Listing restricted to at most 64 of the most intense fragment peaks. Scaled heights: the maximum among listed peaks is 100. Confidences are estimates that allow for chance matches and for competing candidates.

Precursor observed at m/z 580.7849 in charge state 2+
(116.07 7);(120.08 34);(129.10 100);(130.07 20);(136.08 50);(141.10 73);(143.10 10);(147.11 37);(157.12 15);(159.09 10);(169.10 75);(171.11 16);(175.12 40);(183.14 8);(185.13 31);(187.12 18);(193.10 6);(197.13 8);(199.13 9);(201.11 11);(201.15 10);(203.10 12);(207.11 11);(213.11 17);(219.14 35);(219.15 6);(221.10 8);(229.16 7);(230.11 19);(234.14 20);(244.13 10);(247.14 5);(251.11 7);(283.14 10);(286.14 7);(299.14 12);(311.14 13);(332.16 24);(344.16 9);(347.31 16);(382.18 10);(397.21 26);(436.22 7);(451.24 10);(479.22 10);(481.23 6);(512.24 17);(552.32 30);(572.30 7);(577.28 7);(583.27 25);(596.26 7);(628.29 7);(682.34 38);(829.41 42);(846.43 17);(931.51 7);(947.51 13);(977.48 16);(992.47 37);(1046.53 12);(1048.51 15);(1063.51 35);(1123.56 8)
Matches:
1. PAYFVADYSK | 99%
Modifications: none
Chemical formula: C56H77N11O16
Mass error: +0.2 ppm
Observed mass: 1159.555 Da
What each peak is: [(120.08, "Imm-F"), (129.10, "y1-H2O"), (136.08, "Imm-Y"), (141.10, "a2"), (147.11, "y1"), (169.10, "b2"), (219.15, "internal FV-CO"), (234.14, "y2"), (247.14, "internal FV"), (283.14, "internal YF-CO"), (286.14, "internal VAD"), (311.14, "internal YF"), (332.16, "b3"), (382.18, "internal AYF"), (397.21, "y3"), (451.24, "a4"), (479.22, "b4"), (512.24, "y4"), (583.27, "y5"), (682.34, "y6"), (829.41, "y7"), (992.47, "y8"), (1063.51, "y9")]

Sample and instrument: Proteins were digested with trypsin.